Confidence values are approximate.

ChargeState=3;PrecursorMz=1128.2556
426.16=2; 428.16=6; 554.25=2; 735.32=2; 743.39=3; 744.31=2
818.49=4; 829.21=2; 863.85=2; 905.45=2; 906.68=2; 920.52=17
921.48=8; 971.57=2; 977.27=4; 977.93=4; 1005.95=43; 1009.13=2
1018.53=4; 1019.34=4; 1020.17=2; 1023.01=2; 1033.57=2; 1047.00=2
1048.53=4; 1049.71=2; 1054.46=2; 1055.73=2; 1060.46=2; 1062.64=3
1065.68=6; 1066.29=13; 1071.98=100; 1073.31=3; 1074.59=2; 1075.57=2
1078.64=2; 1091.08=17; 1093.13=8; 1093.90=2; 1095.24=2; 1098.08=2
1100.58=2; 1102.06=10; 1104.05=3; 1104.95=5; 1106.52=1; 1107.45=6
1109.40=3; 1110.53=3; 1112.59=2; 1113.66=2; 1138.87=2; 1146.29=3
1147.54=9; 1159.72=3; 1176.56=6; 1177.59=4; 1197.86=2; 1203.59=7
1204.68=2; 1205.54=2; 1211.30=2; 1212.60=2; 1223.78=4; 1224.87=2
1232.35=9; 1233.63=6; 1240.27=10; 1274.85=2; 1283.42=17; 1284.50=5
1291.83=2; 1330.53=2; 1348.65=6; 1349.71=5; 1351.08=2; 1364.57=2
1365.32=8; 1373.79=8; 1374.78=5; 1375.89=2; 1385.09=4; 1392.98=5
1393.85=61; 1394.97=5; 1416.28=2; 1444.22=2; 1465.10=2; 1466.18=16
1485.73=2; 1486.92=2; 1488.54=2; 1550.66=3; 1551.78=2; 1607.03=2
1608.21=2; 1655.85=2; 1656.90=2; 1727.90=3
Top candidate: no peptide assigned

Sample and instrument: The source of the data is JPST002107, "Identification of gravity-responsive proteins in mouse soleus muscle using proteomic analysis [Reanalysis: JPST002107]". Sample organism: Mus musculus. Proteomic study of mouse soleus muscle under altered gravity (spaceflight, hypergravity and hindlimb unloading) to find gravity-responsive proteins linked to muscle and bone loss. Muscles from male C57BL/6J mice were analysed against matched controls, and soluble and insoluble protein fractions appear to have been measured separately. The peptides come from proteins digested with trypsin. Instrument used: LTQ Orbitrap Elite. Fragment masses are of low resolution, good to about 0.5 m/z.